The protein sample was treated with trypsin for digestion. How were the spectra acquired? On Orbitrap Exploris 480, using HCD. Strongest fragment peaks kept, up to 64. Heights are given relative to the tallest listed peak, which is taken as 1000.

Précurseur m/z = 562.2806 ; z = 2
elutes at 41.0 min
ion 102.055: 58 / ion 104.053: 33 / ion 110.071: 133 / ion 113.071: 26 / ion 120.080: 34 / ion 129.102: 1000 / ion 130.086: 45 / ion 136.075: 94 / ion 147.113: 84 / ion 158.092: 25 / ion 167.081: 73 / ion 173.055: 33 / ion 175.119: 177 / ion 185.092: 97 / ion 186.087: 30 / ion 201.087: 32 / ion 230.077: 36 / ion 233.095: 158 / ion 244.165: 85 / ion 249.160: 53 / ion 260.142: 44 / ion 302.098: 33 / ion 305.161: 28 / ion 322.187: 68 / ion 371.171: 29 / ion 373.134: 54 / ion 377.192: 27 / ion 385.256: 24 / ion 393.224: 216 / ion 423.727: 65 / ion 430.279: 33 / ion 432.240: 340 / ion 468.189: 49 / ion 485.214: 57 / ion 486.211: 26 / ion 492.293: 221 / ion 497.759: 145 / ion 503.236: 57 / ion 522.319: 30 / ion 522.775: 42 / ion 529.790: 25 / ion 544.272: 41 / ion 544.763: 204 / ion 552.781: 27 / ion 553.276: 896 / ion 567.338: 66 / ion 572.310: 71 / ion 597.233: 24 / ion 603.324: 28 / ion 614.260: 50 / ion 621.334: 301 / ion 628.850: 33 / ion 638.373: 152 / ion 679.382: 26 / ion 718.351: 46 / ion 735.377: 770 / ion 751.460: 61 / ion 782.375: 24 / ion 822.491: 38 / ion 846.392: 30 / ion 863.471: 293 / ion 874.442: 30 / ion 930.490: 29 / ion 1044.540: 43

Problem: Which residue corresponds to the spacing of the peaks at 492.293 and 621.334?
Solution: The distance between the peaks is 129.041, which fits the residue mass of glutamate (E), 129.043.

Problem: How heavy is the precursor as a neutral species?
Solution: Neutral mass: 1122.547 Da; formula: (m/z − 1.00728) × 2.

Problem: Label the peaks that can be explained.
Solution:
- y1 +R, 175.119
- y2 +F, 322.187
- y3 +A, 393.224
- y4 +V, 492.293
- y5 +E, 621.334
- y6 +N, 735.377
- y7 +K, 863.471
- y7^2, 432.240
- y8^2 +M, 497.759
- y1-NH3, 158.092
- y2-NH3, 305.161
- y5-H2O, 603.324
- y6-NH3, 718.351
- y7-NH3^2, 423.727
- b3-H2O, 371.171
- b4-H2O, 485.214
- b5-H2O, 614.260
- a1, 102.055
- a2, 233.095
- prec-H2O^2, 553.276
- internal-MK, 260.142
- imm. M, 104.053
- imm. F, 120.080

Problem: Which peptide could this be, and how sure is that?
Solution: {"EMKNEVAFR": "99%"}

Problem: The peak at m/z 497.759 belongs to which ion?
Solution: That's y8^2 at m/z 497.759, in other words the last 8 residues (MKNEVAFR), charge 2+.

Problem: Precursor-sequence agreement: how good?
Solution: m/z (calc) = 562.2819; error = -2.3 ppm.

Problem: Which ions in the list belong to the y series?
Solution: y1, y2, y3, y4, y5, y6, y7 and y8.